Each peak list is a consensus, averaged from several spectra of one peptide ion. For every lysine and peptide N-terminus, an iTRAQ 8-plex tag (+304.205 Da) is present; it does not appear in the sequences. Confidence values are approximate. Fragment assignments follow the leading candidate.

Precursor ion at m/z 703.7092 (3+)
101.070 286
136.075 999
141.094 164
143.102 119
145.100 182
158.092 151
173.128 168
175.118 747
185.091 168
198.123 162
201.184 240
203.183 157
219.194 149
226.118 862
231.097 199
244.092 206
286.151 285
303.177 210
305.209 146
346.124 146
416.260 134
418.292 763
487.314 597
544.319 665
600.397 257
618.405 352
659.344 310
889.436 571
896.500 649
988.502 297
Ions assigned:
m/z 101.070: immonium Q
m/z 136.075: immonium Y
m/z 158.092: y(1)-NH3
m/z 175.118: y(1)
m/z 198.123: PQ-CO internal
m/z 226.118: PQ internal
m/z 231.097: TE internal
m/z 244.092: DQ internal
m/z 286.151: y(2)-NH3
m/z 303.177: y(2)
m/z 305.209: whole tag
m/z 346.124: TED internal
m/z 416.260: y(3)
m/z 418.292: b(1)
m/z 487.314: b(2)-H2O
m/z 544.319: y(4)
m/z 600.397: b(3)-H2O
m/z 618.405: b(3)
m/z 659.344: y(5)
m/z 889.436: y(7)
m/z 896.500: b(5)
m/z 988.502: y(8)
Match: LSIYDPQVTEDQIQR 99%
Modifications: only the fixed ones; Molecular formula: C85[13C]7H149N24[15N]O31; Calculated mass: 2108.1057 Da; Bonds covered: 10 of 14; Protein match: UDP-glucose 6-dehydrogenase 2 (UGD2, Q9LIA8); Position in protein: 360-374; Protein's organism: Arabidopsis thaliana; Stretches of unproven order: S2-I3, Y4-D5, P6-Q7, T9-E10

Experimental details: Taxonomy: Arabidopsis thaliana. The data were collected using HCD fragmentation.